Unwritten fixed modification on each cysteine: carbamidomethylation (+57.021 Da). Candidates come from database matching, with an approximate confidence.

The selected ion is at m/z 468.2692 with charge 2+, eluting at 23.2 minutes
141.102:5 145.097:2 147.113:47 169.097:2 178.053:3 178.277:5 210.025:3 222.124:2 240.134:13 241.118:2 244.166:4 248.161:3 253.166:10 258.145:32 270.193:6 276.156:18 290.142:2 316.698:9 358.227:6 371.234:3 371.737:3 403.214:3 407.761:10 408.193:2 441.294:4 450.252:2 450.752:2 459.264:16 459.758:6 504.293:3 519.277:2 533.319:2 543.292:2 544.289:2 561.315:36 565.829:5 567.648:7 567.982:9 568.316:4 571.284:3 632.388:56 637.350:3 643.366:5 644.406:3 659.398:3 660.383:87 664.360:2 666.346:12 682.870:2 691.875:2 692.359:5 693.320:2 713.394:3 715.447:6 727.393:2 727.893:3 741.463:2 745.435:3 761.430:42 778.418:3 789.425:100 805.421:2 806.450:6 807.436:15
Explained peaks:
| m/z | ion |
|---|---|
| 147.113 | y1 |
| 253.166 | b2-NH3 |
| 258.145 | y2-H2O |
| 270.193 | b2 |
| 276.156 | y2 |
| 403.214 | y7-NH3++ |
| 459.264 | precursor-H2O++ |
| 459.758 | precursor-NH3++ |
| 504.293 | b4 |
| 519.277 | y5 |
| 533.319 | a5 |
| 544.289 | b5-NH3 |
| 561.315 | b5 |
| 632.388 | a6 |
| 660.383 | b6 |
| 666.346 | y6 |
| 761.430 | a7 |
| 789.425 | b7 |
| 805.421 | y7-NH3 |
Top hit: LRFSGVEK
P(correct): 99%
Next best: none found
Chemical formula: C42H70N12O12
Mass error: +0.2 ppm
Measured neutral mass: 934.524 Da
Residues the ladder does not order: L1-R2

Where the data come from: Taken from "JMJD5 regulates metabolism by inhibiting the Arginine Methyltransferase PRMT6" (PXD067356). The study covers Homo sapiens and Mus musculus. Sample details: genotype: JMJD5 wild type. Digestion enzyme: trypsin. Instrument = Orbitrap Fusion Lumos; fragmentation = HCD.